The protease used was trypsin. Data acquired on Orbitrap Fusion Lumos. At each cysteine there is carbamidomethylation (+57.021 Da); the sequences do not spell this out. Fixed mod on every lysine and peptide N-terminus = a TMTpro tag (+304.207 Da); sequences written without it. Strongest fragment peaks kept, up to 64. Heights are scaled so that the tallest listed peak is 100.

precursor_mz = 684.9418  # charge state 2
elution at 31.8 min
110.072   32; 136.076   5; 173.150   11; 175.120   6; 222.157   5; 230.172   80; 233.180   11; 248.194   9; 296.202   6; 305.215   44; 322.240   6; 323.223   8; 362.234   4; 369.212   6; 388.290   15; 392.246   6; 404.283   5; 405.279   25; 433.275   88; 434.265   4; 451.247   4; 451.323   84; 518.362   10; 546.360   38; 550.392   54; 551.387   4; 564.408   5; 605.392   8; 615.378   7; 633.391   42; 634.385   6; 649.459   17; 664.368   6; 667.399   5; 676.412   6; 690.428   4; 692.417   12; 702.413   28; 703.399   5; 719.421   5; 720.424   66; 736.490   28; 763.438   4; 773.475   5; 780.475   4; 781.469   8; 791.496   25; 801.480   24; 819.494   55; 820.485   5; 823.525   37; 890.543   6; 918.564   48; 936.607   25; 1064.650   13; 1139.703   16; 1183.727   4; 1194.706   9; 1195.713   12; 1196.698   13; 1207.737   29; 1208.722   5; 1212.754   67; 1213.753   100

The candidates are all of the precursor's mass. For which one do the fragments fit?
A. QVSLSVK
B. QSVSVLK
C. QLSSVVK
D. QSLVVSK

C.

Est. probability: 99%
Annotation:
mz,ion
433.275,b1
451.323,y1
720.424,b4
819.494,b5
550.392,y2
918.564,b6
305.215,tag ion
633.391,b3
546.360,b2
823.525,y5
736.490,y4
702.413,b4-H2O
405.279,a1
936.607,y6
791.496,a5
801.480,b5-H2O
649.459,y3
518.362,a2
605.392,a3
615.378,b3-H2O
703.399,b4-NH3